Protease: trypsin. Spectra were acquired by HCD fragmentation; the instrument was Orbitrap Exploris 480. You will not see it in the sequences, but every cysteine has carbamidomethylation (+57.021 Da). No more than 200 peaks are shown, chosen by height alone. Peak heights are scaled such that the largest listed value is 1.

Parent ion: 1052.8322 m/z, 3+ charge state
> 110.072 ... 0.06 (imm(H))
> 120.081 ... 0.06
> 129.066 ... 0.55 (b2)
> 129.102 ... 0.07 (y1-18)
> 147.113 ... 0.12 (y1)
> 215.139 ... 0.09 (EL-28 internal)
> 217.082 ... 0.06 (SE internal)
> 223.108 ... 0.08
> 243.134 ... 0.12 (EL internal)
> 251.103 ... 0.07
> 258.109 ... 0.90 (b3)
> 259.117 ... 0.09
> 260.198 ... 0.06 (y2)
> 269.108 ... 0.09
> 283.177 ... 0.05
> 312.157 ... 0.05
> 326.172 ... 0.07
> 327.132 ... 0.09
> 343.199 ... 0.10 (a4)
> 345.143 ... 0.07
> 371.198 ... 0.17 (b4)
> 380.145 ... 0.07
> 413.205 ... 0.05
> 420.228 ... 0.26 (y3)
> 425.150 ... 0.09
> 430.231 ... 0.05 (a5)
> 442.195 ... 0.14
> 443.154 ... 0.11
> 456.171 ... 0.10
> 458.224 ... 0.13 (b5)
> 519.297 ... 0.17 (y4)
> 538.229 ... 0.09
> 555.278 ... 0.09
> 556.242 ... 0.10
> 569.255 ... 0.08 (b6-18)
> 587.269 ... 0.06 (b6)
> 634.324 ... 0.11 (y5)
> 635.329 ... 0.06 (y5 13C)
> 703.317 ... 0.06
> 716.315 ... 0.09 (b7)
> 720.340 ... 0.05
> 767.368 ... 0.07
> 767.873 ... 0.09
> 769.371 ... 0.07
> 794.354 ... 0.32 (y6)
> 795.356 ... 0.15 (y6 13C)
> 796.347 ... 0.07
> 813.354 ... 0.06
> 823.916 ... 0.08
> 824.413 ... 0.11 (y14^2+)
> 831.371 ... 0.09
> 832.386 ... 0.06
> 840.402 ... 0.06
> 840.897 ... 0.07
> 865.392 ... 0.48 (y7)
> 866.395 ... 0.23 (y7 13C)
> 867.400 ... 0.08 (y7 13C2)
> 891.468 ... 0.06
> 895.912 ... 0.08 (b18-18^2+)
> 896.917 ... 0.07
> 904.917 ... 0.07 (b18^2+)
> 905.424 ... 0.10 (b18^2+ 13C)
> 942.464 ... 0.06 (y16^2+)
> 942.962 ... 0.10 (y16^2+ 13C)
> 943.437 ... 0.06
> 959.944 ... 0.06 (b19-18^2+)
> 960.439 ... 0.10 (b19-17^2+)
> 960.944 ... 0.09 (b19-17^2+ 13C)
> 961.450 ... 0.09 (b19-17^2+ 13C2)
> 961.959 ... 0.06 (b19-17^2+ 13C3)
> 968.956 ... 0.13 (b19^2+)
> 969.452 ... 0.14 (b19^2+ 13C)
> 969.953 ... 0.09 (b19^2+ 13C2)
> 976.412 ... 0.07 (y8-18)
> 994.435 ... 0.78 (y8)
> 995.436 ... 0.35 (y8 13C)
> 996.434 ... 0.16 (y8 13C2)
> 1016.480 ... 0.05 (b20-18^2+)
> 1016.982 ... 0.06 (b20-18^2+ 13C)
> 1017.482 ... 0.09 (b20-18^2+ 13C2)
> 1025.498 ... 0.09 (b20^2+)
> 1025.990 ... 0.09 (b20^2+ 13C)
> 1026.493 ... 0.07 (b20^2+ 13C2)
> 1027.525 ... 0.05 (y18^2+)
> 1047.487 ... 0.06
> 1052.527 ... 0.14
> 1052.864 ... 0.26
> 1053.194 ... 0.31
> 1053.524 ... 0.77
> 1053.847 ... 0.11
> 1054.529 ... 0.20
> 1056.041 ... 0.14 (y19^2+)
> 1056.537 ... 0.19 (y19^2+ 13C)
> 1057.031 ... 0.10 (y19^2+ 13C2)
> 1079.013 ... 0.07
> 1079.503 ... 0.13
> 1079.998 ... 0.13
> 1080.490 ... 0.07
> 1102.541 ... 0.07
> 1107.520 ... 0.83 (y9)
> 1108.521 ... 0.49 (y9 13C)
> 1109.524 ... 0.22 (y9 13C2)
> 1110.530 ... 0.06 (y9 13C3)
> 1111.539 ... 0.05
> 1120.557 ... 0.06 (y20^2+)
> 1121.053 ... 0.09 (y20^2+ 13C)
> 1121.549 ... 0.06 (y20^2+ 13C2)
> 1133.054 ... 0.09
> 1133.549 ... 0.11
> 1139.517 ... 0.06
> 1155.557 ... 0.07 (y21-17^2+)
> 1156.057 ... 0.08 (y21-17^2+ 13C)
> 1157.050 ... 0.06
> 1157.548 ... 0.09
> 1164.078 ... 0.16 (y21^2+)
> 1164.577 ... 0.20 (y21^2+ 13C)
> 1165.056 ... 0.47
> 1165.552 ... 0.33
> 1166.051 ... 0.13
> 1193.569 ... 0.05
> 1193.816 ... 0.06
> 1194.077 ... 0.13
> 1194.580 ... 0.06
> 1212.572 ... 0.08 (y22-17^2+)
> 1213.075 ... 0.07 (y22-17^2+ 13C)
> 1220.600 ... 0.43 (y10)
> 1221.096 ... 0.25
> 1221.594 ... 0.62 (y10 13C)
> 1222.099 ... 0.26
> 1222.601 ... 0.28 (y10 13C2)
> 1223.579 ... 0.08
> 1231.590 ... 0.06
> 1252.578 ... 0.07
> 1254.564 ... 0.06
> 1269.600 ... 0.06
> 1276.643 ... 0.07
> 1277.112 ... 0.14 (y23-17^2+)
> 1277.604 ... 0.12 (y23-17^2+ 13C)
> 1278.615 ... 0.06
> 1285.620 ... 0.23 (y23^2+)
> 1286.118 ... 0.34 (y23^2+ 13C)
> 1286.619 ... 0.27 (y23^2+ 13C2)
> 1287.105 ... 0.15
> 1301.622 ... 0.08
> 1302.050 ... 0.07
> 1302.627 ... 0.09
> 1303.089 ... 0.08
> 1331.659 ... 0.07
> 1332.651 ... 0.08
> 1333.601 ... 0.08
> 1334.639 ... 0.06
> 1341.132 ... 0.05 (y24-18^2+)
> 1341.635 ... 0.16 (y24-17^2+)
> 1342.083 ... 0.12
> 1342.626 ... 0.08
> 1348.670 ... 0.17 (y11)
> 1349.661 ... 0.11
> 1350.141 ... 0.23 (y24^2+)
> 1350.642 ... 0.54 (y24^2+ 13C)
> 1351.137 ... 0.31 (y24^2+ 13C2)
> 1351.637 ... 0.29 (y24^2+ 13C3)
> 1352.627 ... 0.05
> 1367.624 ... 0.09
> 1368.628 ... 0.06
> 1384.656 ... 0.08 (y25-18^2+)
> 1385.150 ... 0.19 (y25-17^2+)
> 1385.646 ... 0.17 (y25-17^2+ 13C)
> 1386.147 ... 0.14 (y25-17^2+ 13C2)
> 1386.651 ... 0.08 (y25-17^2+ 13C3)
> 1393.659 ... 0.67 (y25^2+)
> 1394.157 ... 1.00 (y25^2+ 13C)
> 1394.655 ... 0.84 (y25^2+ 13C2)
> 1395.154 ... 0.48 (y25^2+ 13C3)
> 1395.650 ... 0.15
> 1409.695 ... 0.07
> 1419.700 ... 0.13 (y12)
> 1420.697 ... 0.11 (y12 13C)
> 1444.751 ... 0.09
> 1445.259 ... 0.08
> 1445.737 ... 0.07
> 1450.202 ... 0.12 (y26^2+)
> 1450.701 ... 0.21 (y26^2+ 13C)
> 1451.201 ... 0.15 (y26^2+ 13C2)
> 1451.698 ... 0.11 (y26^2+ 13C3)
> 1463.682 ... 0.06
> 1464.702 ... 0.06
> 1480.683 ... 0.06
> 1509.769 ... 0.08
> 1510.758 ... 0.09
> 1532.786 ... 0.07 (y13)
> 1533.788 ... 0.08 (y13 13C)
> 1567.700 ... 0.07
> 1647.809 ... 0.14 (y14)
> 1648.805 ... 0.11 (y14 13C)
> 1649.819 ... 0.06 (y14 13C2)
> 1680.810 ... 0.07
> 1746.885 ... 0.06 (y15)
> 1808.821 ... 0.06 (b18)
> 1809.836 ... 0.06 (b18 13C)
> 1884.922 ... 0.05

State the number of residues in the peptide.
29 residues long.

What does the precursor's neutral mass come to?
Mass (neutral) 3155.475 Da, computed as (m/z − 1.00728) × 3.

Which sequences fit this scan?
1. GAELSEENSEGGLHVDLAQIIEACDVCLK (confidence 99%)

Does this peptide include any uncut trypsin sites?
None.

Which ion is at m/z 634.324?
At m/z 634.324 the ion is y5, which denotes the last 5 residues (DVCLK), charge 1+.